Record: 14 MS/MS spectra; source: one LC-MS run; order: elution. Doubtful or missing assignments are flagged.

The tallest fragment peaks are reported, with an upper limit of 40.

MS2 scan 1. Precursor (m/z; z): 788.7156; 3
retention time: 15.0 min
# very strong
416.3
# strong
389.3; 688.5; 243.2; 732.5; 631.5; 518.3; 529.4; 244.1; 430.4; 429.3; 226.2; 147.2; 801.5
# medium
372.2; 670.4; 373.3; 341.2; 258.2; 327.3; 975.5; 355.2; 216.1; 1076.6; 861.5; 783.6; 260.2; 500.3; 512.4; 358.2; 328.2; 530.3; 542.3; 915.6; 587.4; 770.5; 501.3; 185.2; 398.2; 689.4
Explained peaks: 147.2 -> y(1)+ | 389.3 -> y(3)+ | 518.3 -> y(4)+ | 631.5 -> y(5)+ | 732.5 -> y(6)+ | 861.5 -> y(7)+ | 975.5 -> y(8)+ | 1076.6 -> y(9)+ | 243.2 -> b(2)+ | 429.3 -> b(4)+ | 587.4 -> b(6)+ | 688.5 -> b(7)+ | 801.5 -> b(8)+ | 915.6 -> b(9)+ | 258.2 -> y(2)-NH3+ | 372.2 -> y(3)-NH3+ | 500.3 -> y(4)-H2O+ | 226.2 -> b(2)-NH3+ | 512.4 -> b(5)-H2O+ | 670.4 -> b(7)-H2O+ | 783.6 -> b(8)-H2O+ | 689.4 -> b(7)+ iso1
Likeliest peptide: KNSVTGTINQDETNETLENQK with an M+1 precursor
Confidence: secure, 99%
Mods: none
Matched intensity: 56%
Source protein: SAFB-like transcription modulator (LOC409788, A0A7M7LP27)
Residues the ladder does not order: K1-N2, S3-V4, T5-G6, Q10-E12, N19-Q20

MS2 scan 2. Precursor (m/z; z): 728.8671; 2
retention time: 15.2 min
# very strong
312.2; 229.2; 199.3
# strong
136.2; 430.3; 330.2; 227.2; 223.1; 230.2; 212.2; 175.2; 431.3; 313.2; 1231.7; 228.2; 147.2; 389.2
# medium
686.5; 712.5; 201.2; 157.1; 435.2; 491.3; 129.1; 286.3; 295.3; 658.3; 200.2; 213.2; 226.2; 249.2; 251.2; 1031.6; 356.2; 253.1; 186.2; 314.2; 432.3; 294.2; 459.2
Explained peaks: 175.2 -> y(1)+ | 430.3 -> y(4)+ | 227.2 -> b(2)+ | 157.1 -> y(1)-H2O+ | 199.3 -> a(2)+
Likeliest peptide: ILAEEDEVQPTGR
Confidence: outside chance, 30%
Could also be: none of these (favoured, 70%)

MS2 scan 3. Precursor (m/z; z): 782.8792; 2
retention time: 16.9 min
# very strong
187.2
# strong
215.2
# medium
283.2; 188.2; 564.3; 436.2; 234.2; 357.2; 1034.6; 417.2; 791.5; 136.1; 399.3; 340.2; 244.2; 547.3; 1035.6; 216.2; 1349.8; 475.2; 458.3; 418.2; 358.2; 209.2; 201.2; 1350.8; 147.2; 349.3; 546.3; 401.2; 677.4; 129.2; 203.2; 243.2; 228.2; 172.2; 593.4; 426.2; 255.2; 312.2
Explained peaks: 147.2 -> y(1)+ | 234.2 -> y(2)+ | 349.3 -> y(3)+ | 436.2 -> y(4)+ | 564.3 -> y(5)+ | 677.4 -> y(6)+ | 791.5 -> y(7)+ | 1034.6 -> y(9)+ | 1349.8 -> y(12)+ | 215.2 -> b(2)+ | 417.2 -> b(4)+ | 129.2 -> y(1)-H2O+ | 546.3 -> y(5)-H2O+ | 547.3 -> y(5)-NH3+ | 399.3 -> b(4)-H2O+ | 187.2 -> a(2)+ | 1035.6 -> y(9)+ iso1 | 1350.8 -> y(12)+ iso1
Likeliest peptide: TLSDINENIQSDSK with an M+1 precursor
Confidence: secure, 99%
Mods: none
Matched intensity: 61%
Source protein: Myb-like protein X (LOC551646, A0A7M7MW77)
Residues the ladder does not order: T1-L2, S3-D4, N6-E7

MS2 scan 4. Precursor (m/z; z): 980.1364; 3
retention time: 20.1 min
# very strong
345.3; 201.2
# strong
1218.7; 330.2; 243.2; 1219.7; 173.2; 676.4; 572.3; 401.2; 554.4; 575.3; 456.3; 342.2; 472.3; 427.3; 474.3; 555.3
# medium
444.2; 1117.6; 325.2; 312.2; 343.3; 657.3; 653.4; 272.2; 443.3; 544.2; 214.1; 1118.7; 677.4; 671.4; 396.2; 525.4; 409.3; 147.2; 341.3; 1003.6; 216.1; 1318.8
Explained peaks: 147.2 -> y(1)+ | 345.3 -> y(3)+ | 474.3 -> y(4)+ | 575.3 -> y(5)+ | 676.4 -> y(6)+ | 1003.6 -> y(9)+ | 1117.6 -> y(10)+ | 1218.7 -> y(11)+ | 201.2 -> b(2)+ | 330.2 -> b(3)+ | 401.2 -> b(4)+ | 472.3 -> b(5)+ | 272.2 -> b(6)++ | 657.3 -> b(7)+ | 456.3 -> y(4)-H2O+ | 312.2 -> b(3)-H2O+ | 525.4 -> b(6)-H2O+ | 173.2 -> a(2)+ | 444.2 -> a(5)+ | 677.4 -> y(6)+ iso1 | 1118.7 -> y(10)+ iso1 | 1219.7 -> y(11)+ iso1
Likeliest peptide: AEEAAANTTNTAVSTSTVTNNNVTTEPTK with an M+1 precursor
Confidence: probable, 90%
Mods: none
Matched intensity: 64%
Source protein: Transcription elongation regulator 1 isoform X1 (409045, A0A7M7GW93)
Residues the ladder does not order: A1-E2, T8-V18, N21-V23, P27-T28

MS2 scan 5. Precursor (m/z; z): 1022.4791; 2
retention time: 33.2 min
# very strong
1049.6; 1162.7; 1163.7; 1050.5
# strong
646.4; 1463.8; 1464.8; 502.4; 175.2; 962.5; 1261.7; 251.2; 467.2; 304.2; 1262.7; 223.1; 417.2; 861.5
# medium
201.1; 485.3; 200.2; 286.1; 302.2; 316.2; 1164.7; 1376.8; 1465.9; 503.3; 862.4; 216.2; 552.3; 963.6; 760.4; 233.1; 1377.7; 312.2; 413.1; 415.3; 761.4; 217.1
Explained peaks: 175.2 -> y(1)+ | 304.2 -> y(2)+ | 502.4 -> y(4)+ | 646.4 -> y(6)+ | 760.4 -> y(7)+ | 861.5 -> y(8)+ | 962.5 -> y(9)+ | 1049.6 -> y(10)+ | 1162.7 -> y(11)+ | 1261.7 -> y(12)+ | 1376.8 -> y(13)+ | 1463.8 -> y(14)+ | 251.2 -> b(2)+ | 467.2 -> b(4)+ | 286.1 -> y(2)-H2O+ | 485.3 -> y(4)-NH3+ | 233.1 -> b(2)-H2O+ | 223.1 -> a(2)+ | 552.3 -> a(5)+ | 862.4 -> y(8)+ iso1 | 963.6 -> y(9)+ iso1 | 1050.5 -> y(10)+ iso1 | 1163.7 -> y(11)+ iso1 | 1262.7 -> y(12)+ iso1 | 1377.7 -> y(13)+ iso1 | 1464.8 -> y(14)+ iso1
Likeliest peptide: YSTDLSDVLSTTNGSPTER with an M+1 precursor
Confidence: probable, 95%
Could also be: YSTDLSDVLSTTN(+0.98)GSPTER (outside chance, 5%)
The 1 Da shift has two readings: isotope or deamidation.
Mods: none
Matched intensity: 78%
Source protein: Uncharacterized protein LOC724160 isoform X1 (724160, A0A7M7FXS7)
Residues the ladder does not order: Y1-S2, T3-D4, G14-S15, P16-T17

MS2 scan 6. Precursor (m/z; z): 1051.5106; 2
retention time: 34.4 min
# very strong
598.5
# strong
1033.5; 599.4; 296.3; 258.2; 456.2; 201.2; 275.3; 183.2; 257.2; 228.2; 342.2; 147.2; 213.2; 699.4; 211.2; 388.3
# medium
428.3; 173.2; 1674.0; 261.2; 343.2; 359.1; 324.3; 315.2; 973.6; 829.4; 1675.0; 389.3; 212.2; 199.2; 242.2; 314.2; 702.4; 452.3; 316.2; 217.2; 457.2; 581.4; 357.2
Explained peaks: 147.2 -> y(1)+ | 275.3 -> y(2)+ | 388.3 -> y(3)+ | 598.5 -> y(5)+ | 699.4 -> y(6)+ | 1674.0 -> y(15)+ | 201.2 -> b(2)+ | 314.2 -> b(3)+ | 428.3 -> b(4)+ | 257.2 -> y(2)-H2O+ | 258.2 -> y(2)-NH3+ | 581.4 -> y(5)-NH3+ | 183.2 -> b(2)-H2O+ | 296.3 -> b(3)-H2O+ | 173.2 -> a(2)+ | 599.4 -> y(5)+ iso1 | 1675.0 -> y(15)+ iso1
Likeliest peptide: LSINPDENMDGSETPLIQK with an M+1 precursor
Confidence: probable, 90%
Mods: none
Matched intensity: 54%
Source protein: Cell division cycle 5-like protein (LOC552527, A0A7M7RAG4)
Residues the ladder does not order: L1-S2, P5-E13, P15-L16

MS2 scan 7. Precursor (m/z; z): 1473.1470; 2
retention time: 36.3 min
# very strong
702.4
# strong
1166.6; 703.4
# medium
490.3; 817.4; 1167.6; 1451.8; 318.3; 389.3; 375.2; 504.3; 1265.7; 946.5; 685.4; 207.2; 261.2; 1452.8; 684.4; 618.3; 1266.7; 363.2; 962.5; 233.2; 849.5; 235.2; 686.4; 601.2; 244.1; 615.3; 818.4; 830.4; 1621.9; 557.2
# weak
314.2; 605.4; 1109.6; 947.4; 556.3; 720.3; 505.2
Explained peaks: 261.2 -> y(2)+ | 318.3 -> y(3)+ | 389.3 -> y(4)+ | 490.3 -> y(5)+ | 702.4 -> y(7)+ | 817.4 -> y(8)+ | 946.5 -> y(9)+ | 1109.6 -> y(10)+ | 1166.6 -> y(11)+ | 1265.7 -> y(12)+ | 1451.8 -> y(13)+ | 1621.9 -> y(15)+ | 235.2 -> b(2)+ | 363.2 -> b(3)+ | 244.1 -> y(2)-NH3+ | 684.4 -> y(7)-H2O+ | 685.4 -> y(7)-NH3+ | 720.3 -> b(6)-NH3+ | 849.5 -> b(7)-NH3+ | 962.5 -> b(8)-H2O+ | 207.2 -> a(2)+ | 686.4 -> y(7)-NH3+ iso1 | 703.4 -> y(7)+ iso1 | 818.4 -> y(8)+ iso1 | 947.4 -> y(9)+ iso1 | 1167.6 -> y(11)+ iso1 | 1266.7 -> y(12)+ iso1 | 1452.8 -> y(13)+ iso1
Likeliest peptide: AYQPYNENTGADGIWVGYEDPDTAGNK
Confidence: secure, 99%
Mods: none
Matched intensity: 83%
Source protein: Chitinase-like protein EN03 isoform X1 (LOC413324, A0A7M7IRR6)
Residues the ladder does not order: A1-Y2, P4-D12, G13-I14, P21-D22, N26-K27

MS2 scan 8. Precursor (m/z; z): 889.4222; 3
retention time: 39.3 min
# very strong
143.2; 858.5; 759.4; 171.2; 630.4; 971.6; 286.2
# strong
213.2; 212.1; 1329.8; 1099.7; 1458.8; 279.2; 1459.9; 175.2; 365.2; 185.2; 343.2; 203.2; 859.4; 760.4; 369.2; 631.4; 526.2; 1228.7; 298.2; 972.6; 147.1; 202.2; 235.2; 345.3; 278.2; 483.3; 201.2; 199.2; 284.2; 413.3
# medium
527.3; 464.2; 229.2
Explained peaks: 175.2 -> y(1)+ | 369.2 -> y(3)+ | 185.2 -> y(3)++ | 483.3 -> y(4)+ | 630.4 -> y(5)+ | 759.4 -> y(6)+ | 858.5 -> y(7)+ | 971.6 -> y(8)+ | 1099.7 -> y(9)+ | 1228.7 -> y(10)+ | 1329.8 -> y(11)+ | 1458.8 -> y(12)+ | 171.2 -> b(2)+ | 286.2 -> b(3)+ | 143.2 -> a(2)+ | 345.3 -> a(4)+ | 631.4 -> y(5)+ iso1 | 760.4 -> y(6)+ iso1 | 859.4 -> y(7)+ iso1 | 972.6 -> y(8)+ iso1 | 1459.9 -> y(12)+ iso1
Likeliest peptide: GIDSTGNVSNYVETEQLVEFNGHR with an M+1 precursor
Confidence: secure, 99%
Mods: none
Matched intensity: 63%
Source protein: Phosphatidylinositol-3-phosphatase SAC1 (411013, A0A7M7IFM9)
Residues the ladder does not order: G1-I2, S4-V12, G22-H23

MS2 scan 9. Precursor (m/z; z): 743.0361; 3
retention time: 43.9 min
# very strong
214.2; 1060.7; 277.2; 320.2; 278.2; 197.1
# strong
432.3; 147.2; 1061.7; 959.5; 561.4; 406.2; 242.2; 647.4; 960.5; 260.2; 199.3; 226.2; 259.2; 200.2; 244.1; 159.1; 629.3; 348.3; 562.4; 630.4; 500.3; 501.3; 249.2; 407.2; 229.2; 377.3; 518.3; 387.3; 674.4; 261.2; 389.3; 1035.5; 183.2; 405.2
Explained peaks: 147.2 -> y(1)+ | 260.2 -> y(2)+ | 432.3 -> y(4)+ | 561.4 -> y(5)+ | 674.4 -> y(6)+ | 959.5 -> y(9)+ | 1060.7 -> y(10)+ | 242.2 -> b(2)+ | 389.3 -> b(3)+ | 518.3 -> b(4)+ | 647.4 -> b(5)+ | 500.3 -> b(4)-H2O+ | 1035.5 -> b(8)-H2O+ | 214.2 -> a(2)+ | 960.5 -> y(9)+ iso1 | 1061.7 -> y(10)+ iso1
Likeliest peptide: QIFEEYENITGNNIETAIK with an M+1 precursor
Confidence: secure, 99%
Mods: none
Matched intensity: 45%
Source protein: Annexin (LOC409068, A0A7M7LS63)
Residues the ladder does not order: Q1-I2, Y6-I9, G11-N13, T16-A17

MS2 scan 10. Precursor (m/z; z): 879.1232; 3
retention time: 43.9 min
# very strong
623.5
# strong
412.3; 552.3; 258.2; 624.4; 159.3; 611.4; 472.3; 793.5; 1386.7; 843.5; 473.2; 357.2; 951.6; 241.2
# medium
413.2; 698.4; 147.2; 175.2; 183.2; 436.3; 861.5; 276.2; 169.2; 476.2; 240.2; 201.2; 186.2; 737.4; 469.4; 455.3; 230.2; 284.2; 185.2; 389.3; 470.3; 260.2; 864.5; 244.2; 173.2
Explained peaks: 147.2 -> y(1)+ | 412.3 -> y(4)+ | 469.4 -> y(5)+ | 623.5 -> y(7)+ | 793.5 -> y(9)+ | 864.5 -> y(10)+ | 951.6 -> y(11)+ | 476.2 -> y(11)++ | 258.2 -> b(2)+ | 843.5 -> b(7)+ | 1386.7 -> b(13)+ | 201.2 -> y(2)-NH3+ | 240.2 -> b(2)-H2O+ | 241.2 -> b(2)-NH3+ | 230.2 -> a(2)+ | 624.4 -> y(7)+ iso1
Likeliest peptide: TRPPFDEINGSDGIALSAGLPGGPPAK with an M+1 precursor
Confidence: probable, 90%
Mods: none
Matched intensity: 47%
Source protein: Metastasis-associated protein MTA3 isoform X2 (LOC413318, A0A7M7L4C6)
Residues the ladder does not order: T1-R2, P3-E7, I8-G13, I14-L16, G19-L20, P21-G22, P24-A26

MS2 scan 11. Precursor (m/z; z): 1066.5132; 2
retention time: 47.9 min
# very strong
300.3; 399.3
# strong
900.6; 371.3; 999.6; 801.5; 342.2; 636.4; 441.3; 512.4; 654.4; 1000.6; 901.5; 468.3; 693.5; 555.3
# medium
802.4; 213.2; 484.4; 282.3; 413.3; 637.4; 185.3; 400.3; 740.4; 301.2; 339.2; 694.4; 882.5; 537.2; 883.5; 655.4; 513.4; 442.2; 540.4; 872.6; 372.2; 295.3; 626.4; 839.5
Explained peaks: 295.3 -> y(2)+ | 693.5 -> y(6)+ | 339.2 -> b(3)+ | 468.3 -> b(4)+ | 555.3 -> b(5)+ | 654.4 -> b(6)+ | 801.5 -> b(7)+ | 900.6 -> b(8)+ | 999.6 -> b(9)+ | 185.3 -> b(2)-NH3+ | 537.2 -> b(5)-H2O+ | 636.4 -> b(6)-H2O+ | 882.5 -> b(8)-H2O+ | 626.4 -> a(6)+ | 872.6 -> a(8)+ | 655.4 -> b(6)+ iso1 | 694.4 -> y(6)+ iso1 | 802.4 -> b(7)+ iso1 | 901.5 -> b(8)+ iso1 | 1000.6 -> b(9)+ iso1
Likeliest peptide: NSHESVFVVPDEVPSDVLY
Confidence: secure, 99%
Mods: none
Matched intensity: 48%
Source protein: Hexamerin 70b (Hex70b, Q6J4Q1)
Residues the ladder does not order: N1-H3, P10-V13, P14-V17, L18-Y19

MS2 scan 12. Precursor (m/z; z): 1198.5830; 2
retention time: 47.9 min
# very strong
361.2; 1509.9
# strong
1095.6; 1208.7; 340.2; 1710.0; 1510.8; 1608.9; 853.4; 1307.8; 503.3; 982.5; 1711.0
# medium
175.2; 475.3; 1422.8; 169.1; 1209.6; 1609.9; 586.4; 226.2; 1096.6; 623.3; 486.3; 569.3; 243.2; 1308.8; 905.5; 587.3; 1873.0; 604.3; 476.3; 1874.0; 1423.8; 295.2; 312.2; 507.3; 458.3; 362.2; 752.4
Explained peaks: 175.2 -> y(1)+ | 361.2 -> y(3)+ | 476.3 -> y(4)+ | 623.3 -> y(5)+ | 752.4 -> y(6)+ | 853.4 -> y(7)+ | 982.5 -> y(8)+ | 1095.6 -> y(9)+ | 1208.7 -> y(10)+ | 1307.8 -> y(11)+ | 1422.8 -> y(12)+ | 1509.9 -> y(13)+ | 1608.9 -> y(14)+ | 1710.0 -> y(15)+ | 1873.0 -> y(16)+ | 458.3 -> y(4)-H2O+ | 507.3 -> b(6)-NH3+ | 362.2 -> y(3)+ iso1 | 1096.6 -> y(9)+ iso1 | 1209.6 -> y(10)+ iso1 | 1308.8 -> y(11)+ iso1 | 1423.8 -> y(12)+ iso1 | 1510.8 -> y(13)+ iso1 | 1609.9 -> y(14)+ iso1 | 1711.0 -> y(15)+ iso1 | 1874.0 -> y(16)+ iso1
Likeliest peptide: IAPAGNYTVSDVILETEFDGER
Confidence: secure, 99%
Mods: none
Matched intensity: 74%
Source protein: H(+)-transporting two-sector ATPase (551093, A0A7M7II03)
Residues the ladder does not order: I1-N6, G20-E21

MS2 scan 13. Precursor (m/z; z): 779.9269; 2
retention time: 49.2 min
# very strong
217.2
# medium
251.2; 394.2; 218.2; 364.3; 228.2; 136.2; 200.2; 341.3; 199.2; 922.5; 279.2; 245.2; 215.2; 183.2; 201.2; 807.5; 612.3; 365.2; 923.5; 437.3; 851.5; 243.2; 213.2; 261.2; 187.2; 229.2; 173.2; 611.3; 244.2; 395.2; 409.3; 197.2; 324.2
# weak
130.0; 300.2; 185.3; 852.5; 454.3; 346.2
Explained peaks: 217.2 -> y(2)+ | 364.3 -> y(3)+ | 228.2 -> b(2)+ | 341.3 -> b(3)+ | 454.3 -> b(4)+ | 199.2 -> y(2)-H2O+ | 346.2 -> y(3)-H2O+ | 324.2 -> b(3)-NH3+ | 437.3 -> b(4)-NH3+ | 851.5 -> b(8)-NH3+ | 200.2 -> a(2)+
Likeliest peptide: QVLINGNELTIFPT
Confidence: probable, 85%
Could also be: none of these (outside chance, 15%)
Mods: none
Matched intensity: 45%
Source protein: Hemocytin isoform X1 (LOC411597, A0A7M7GRN2)
Residues the ladder does not order: Q1-V2, N5-I11, P13-T14

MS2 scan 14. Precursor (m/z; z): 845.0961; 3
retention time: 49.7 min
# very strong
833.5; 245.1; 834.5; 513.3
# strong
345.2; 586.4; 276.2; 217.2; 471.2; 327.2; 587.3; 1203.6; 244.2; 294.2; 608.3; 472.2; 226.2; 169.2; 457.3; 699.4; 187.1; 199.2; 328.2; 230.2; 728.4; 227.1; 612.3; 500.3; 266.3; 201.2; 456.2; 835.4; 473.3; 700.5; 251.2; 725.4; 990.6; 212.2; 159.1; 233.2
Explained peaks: 471.2 -> y(4)+ | 608.3 -> y(5)+ | 833.5 -> y(7)+ | 1203.6 -> y(21)++ | 244.2 -> b(2)+ | 345.2 -> b(3)+ | 327.2 -> b(3)-H2O+ | 456.2 -> b(4)-NH3+ | 513.3 -> b(5)-NH3+ | 612.3 -> b(6)-NH3+
Likeliest peptide: QDTQGVIFPPVYEILPQHHLDS
Confidence: probable, 90%
Mods: none
Matched intensity: 30%
Source protein: Hexamerin 110 (hex110, A7XZB1)
Residues the ladder does not order: Q4-L15, P16-Q17, H19-S22

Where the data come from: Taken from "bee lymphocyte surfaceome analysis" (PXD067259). The sample under study is from Apis mellifera. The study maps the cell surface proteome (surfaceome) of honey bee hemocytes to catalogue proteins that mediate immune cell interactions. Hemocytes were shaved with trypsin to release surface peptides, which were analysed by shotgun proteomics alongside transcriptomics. Hemolymph hemocytes pelleted, washed with EDTA-DPBS or EDTA-ABC, cell-surface shaving with trypsin 1 h at 37°C, supernatant further digested 16 h, Omix tip cleanup; nano LC (uPAC column) on Orbitrap Exploris 240, 60 min DDA shotgun. The protein sample was treated with trypsin for digestion. These are HCD spectra acquired on Orbitrap Exploris 240. MS2 resolution: low (0.5 m/z tolerance).